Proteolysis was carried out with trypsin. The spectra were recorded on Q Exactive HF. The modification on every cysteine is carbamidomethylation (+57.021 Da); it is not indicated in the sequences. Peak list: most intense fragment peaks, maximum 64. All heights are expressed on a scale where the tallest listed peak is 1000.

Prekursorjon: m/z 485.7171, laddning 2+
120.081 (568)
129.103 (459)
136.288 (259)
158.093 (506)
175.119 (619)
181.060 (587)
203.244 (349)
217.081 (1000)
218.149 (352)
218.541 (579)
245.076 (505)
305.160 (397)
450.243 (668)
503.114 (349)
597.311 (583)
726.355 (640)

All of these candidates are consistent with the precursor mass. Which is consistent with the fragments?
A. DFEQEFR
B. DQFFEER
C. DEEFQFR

C (DEEFQFR). In terms of matched b and y ions, the counts are 1 for A, 1 for B and 5 for C.

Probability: 98%
Peak assignments: 120.081 immonium F | 158.093 y1-NH3 | 175.119 y1 | 217.081 a2 | 245.076 b2 | 305.160 y2-NH3 | 450.243 y3 | 597.311 y4 | 726.355 y5